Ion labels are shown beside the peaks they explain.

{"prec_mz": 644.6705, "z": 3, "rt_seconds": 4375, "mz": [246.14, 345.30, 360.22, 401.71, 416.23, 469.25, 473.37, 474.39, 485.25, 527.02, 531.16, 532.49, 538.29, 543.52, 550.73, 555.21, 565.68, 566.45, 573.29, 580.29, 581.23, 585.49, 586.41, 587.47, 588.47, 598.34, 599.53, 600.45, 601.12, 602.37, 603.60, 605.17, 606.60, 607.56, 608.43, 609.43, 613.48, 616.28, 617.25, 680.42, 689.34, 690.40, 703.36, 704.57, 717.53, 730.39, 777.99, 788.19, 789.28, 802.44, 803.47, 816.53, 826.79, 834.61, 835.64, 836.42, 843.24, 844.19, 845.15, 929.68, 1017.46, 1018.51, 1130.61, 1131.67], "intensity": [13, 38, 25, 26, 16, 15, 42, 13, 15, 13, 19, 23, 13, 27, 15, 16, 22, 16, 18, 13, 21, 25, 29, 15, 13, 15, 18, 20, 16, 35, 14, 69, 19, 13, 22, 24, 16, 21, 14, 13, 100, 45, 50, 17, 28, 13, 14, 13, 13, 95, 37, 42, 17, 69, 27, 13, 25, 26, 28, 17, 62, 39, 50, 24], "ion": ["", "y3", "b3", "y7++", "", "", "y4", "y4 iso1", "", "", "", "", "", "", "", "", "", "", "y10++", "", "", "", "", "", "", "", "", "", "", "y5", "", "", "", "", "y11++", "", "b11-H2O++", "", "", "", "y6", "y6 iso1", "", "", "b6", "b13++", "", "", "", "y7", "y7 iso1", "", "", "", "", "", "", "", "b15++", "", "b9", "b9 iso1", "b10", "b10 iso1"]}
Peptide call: VFLDEIANDILSEQTPK (99%)
PTMs: none; Molecular formula: C86H138N20O30; Calculated mass: 1930.9888 Da; Error: +0.5 ppm; Share of listed intensity explained: 45%; Bonds covered: 10 of 16; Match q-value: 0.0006; Protein's organism: Trypanosoma cruzi; Neutral mass: 1930.990 Da; Stretches of unproven order: V1-L3, D4-I6, N8-D9, P16-K17

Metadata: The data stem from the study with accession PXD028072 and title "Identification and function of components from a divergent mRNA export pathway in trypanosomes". Sampled organism(s): Trypanosoma cruzi Dm28c. Affinity-purified proteins were run into 4–12% NuPAGE gel, silver-stained, excised and digested in-gel with trypsin; peptides were analysed by nano LC-MS/MS on C18 with an Orbitrap (data-dependent CID). Proteolysis: trypsin. What were the spectra measured on? LTQ Orbitrap XL ETD. Fragment m/z values are accurate only to about 0.5.